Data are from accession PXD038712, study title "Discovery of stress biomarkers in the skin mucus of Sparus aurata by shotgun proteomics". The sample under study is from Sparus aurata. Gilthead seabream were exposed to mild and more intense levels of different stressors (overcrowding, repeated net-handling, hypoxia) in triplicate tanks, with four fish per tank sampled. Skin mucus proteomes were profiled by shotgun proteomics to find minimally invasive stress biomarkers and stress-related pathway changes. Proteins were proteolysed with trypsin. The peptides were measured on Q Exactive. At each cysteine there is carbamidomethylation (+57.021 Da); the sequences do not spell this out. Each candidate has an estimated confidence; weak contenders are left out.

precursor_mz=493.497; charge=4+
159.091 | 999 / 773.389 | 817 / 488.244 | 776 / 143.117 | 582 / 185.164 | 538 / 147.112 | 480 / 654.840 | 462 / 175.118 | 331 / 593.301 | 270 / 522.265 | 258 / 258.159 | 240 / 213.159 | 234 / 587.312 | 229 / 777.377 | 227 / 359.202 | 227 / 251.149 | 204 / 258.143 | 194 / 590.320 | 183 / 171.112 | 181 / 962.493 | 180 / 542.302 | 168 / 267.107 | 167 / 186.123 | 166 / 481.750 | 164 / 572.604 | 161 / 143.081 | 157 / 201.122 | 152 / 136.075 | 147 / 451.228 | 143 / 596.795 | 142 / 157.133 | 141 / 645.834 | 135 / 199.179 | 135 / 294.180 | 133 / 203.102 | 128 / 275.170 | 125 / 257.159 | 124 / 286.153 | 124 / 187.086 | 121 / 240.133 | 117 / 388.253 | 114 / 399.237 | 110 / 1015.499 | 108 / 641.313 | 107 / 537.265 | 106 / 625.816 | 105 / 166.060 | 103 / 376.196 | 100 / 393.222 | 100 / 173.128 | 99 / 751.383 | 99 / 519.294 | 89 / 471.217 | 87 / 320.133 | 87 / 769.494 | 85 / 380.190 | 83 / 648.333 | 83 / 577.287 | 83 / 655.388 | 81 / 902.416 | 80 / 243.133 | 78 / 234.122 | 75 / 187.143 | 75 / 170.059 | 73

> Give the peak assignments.
- y1, 147.112
- y2, 275.170
- y3, 388.253
- y4, 519.294
- y5, 648.333
- y6, 777.377
- y8, 962.493
- y8++, 481.750
- y10++, 596.795
- y14+++, 572.604
- b2, 143.081
- b4, 393.222
- b5, 522.265
- b6, 593.301
- y2-H2O, 257.159
- y2-NH3, 258.143
- y6-H2O++, 380.190
- y9-H2O++, 537.265
- internal AIHE, 451.228
- imm W, 159.091

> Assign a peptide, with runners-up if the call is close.
AAIHEAWTEGKEEMLQK
Reliability: 99%
Apparently also in the isolation window: LVWVPSER (2+, m/z 493.28): y1 175.118, b2 213.159, b3 399.237, y4 488.244, y5 587.312, y6 773.389